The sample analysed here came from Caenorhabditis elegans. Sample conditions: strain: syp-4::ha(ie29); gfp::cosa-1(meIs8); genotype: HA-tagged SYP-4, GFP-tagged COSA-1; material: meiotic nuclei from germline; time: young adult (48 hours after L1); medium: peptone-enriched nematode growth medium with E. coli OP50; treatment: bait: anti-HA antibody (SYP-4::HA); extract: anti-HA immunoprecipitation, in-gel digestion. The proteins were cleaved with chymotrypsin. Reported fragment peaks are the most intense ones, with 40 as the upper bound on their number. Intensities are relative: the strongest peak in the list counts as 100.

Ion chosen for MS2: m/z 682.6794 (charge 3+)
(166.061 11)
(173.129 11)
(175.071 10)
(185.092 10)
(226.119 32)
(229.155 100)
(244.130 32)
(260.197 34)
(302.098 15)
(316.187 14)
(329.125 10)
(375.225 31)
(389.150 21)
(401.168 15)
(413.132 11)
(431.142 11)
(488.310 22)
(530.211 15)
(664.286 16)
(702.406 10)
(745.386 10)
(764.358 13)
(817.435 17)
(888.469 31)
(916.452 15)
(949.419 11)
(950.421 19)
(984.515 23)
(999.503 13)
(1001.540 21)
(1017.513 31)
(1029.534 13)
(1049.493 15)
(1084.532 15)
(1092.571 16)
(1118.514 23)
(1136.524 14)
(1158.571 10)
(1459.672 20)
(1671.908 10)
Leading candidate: SSKAKNENGLEADDVIDKL
Estimated confidence: 99%
Also possible: n/a
Mods: none
Monoisotopic mass: 2045.0277 Da
Cleavages seen: 11 of 18
Protein match: Histone acetyltransferase type B catalytic subunit (hat-1, Q21484)
Organism: Caenorhabditis elegans
Measured neutral mass: 2045.016 Da
Order not fixed by the main ion series: K3-E7, N8-G9, K18-L19
Identified fragments: 260.20 [y2], 375.23 [y3], 488.31 [y4], 702.41 [y6], 817.44 [y7], 888.47 [y8], 1017.51 [y9], 175.07 [b2], 745.39 [b7], 916.45 [b9], 1029.53 [b10], 1158.57 [b11], 1459.67 [b14], 999.50 [y9-18], 764.36 [y14-17(2+)], 1001.54 [a10], 302.10 [internal-ADD], 401.17 [internal-ADDV], 431.14 [internal-EADD]